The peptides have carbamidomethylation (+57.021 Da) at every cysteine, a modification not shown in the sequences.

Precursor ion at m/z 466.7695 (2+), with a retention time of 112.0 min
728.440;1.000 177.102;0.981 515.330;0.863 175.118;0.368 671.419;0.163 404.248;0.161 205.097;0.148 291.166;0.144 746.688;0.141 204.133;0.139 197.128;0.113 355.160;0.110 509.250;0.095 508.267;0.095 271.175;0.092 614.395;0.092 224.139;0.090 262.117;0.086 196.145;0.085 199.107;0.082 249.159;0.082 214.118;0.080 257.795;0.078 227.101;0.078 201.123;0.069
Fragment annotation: 728.44 [y8], 177.10 [a2], 515.33 [y5], 175.12 [y1], 671.42 [y7], 205.10 [b2], 271.18 [y2-17], 614.40 [y6], 262.12 [b3], 214.12 [int. GGV]
Top candidate: GFGGVGGILR
ID confidence: 0.99
Molecular formula: C42H69N13O11; Explained intensity: 71%; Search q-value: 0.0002; Precursor neutral mass: 931.524 Da; Order not shown by the fragments: G1-F2, G6-L9

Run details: Protease used: trypsin. Instrument for these spectra: Orbitrap Fusion.